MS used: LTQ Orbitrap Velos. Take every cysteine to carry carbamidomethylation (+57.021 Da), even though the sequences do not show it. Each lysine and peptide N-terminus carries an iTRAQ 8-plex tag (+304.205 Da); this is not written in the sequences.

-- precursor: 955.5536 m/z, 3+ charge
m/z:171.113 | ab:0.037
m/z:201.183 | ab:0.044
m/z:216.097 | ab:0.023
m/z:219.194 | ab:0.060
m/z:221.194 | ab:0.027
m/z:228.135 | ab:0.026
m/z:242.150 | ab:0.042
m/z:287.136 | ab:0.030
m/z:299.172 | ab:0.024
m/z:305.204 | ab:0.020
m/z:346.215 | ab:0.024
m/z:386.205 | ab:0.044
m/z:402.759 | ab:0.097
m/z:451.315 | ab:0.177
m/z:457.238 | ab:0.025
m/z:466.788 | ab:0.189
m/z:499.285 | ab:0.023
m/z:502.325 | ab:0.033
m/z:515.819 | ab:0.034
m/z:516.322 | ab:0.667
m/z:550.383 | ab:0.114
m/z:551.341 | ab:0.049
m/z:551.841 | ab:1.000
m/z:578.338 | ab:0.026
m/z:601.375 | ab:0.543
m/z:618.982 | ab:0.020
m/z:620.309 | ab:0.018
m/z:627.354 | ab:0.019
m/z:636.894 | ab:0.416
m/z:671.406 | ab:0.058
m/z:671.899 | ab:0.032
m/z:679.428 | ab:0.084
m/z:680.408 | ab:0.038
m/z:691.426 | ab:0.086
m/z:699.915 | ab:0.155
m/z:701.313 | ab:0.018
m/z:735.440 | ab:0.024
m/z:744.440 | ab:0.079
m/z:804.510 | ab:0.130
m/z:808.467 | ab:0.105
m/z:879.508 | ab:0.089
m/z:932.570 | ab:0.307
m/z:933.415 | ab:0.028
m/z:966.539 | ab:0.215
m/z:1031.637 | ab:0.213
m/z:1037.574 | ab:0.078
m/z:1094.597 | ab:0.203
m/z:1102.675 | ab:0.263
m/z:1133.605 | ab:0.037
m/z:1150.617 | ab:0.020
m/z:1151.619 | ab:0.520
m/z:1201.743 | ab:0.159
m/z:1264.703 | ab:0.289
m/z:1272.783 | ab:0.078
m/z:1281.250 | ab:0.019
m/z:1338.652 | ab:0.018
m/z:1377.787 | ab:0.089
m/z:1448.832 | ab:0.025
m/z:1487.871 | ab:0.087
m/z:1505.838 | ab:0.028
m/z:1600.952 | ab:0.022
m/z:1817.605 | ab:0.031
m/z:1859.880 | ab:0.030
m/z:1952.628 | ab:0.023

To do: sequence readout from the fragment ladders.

For the precursor at m/z 955.5536 in charge state 3+, the neutral mass is 2863.639 Da.

y ladder, starting at 19.018 for water plus a proton, read from the C-terminus:
y1 451.315: +432.297 = K(+304.21)
y2 550.383: +99.068 = V
y3 679.428: +129.045 = E
y4 808.467: +129.039 = E
y5 879.508: +71.041 = A
y6 966.539: +87.031 = S
y7 1037.574: +71.035 = A
y8 1094.597: +57.023 = G
y9 1151.619: +57.022 = G
y10 1264.703: +113.084 = L/I
y11 1377.787: +113.084 = L/I
y12 1448.832: +71.045 = A
y13 1505.838: +57.006 = G
From the final y ion to the whole peptide (MH+): 1358.81 = a stretch of undetermined residues

Beginning at a proton (1.007), read the b ions from the N-terminus:
b(n) 578.338: +577.331 = possibly C(+57.02) + L/I, or S + W, after taking off the terminal +304.21 (order not shown)
b(n) 691.426: +113.088 = L/I
b(n) 804.510: +113.084 = L/I
b(n) 932.570: +128.060 = Q
b(n) 1031.637: +99.067 = V
b(n) 1102.675: +71.038 = A
b(n) 1201.743: +99.068 = V
b(n) 1272.783: +71.040 = A
b(n) 1487.871: +215.088 = possibly N + T, or Q + S (order not shown)
b(n) 1600.952: +113.081 = L/I

Given the precursor mass, the b ion at 1272.783 and the y ion at 1505.838 break bonds that are 87.03 apart: S

Combined: <gap 577.331>LLQVAVASGALLGGASAEEVK. These steps give only the mass of each gap. Leu and Ile weigh the same, so both are written L.

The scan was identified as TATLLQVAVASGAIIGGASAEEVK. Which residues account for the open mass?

The gap of 577.331 is (+304.21)-TAT, calculated 577.338.
Calculated mass 2863.648 Da; observed 2863.639 Da.

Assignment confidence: confident, 99%
Annotation: 451.315 (y_1), 550.383 (y_2), 679.428 (y_3), 808.467 (y_4), 879.508 (y_5), 966.539 (y_6), 1037.574 (y_7), 1094.597 (y_8), 1151.619 (y_9), 1264.703 (y_10), 1377.787 (y_11), 1448.832 (y_12), 1505.838 (y_13), 578.338 (b_3), 691.426 (b_4), 804.510 (b_5), 932.570 (b_6), 1031.637 (b_7), 1102.675 (b_8), 1201.743 (b_9), 1272.783 (b_10), 1487.871 (b_13), 1600.952 (b_14), 1133.605 (y_9-H2O), 171.113 (VA internal), 216.097 (ASG internal), 228.135 (QV internal), 242.150 (LQ internal), 287.136 (ASGA internal), 299.172 (QVA internal)